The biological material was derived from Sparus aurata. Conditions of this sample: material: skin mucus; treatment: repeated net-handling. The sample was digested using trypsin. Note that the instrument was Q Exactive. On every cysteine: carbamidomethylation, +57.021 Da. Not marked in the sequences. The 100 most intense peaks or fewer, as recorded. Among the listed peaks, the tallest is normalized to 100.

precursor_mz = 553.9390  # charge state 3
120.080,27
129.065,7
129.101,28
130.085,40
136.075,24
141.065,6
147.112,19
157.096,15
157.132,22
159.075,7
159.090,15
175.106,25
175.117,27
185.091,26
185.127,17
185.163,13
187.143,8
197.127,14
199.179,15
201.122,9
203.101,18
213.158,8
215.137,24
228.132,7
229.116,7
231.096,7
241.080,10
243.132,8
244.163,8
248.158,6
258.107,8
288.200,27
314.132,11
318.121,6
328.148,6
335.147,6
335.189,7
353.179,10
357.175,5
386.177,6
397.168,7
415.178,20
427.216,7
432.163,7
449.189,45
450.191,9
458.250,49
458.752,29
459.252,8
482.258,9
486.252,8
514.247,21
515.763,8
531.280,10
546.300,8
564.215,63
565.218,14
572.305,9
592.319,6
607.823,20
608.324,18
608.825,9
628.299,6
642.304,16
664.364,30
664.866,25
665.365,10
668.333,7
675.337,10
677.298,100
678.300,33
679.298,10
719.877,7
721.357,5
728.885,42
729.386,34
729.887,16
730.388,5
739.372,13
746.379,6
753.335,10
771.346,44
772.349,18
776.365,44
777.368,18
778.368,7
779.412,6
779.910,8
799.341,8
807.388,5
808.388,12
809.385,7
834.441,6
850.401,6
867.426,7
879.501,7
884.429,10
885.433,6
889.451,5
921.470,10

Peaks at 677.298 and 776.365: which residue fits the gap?
The two peaks differ by 99.067; this matches valine (V), residue mass 99.068.

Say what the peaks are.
{"157.096": "a2", "175.117": "y1", "185.091": "b2", "318.121": "y2-NH3", "328.148": "PTE internal", "335.147": "y2", "357.175": "EVQ internal", "397.168": "b4-H2O", "415.178": "b4", "427.216": "PTEV internal", "432.163": "y3-NH3", "449.189": "y3", "450.191": "y3 iso1", "486.252": "a5", "514.247": "b5", "564.215": "y4", "565.218": "y4 iso1", "642.304": "b6", "677.298": "y5", "678.300": "y5 iso1", "679.298": "y5 iso2", "753.335": "b7-H2O", "771.346": "b7", "772.349": "b7 iso1", "776.365": "y6", "777.368": "y6 iso1", "778.368": "y6 iso2", "884.429": "b8", "885.433": "b8 iso1", "889.451": "y7"}

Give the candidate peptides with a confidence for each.
SPTEVQELVLDNCR, probability 0.99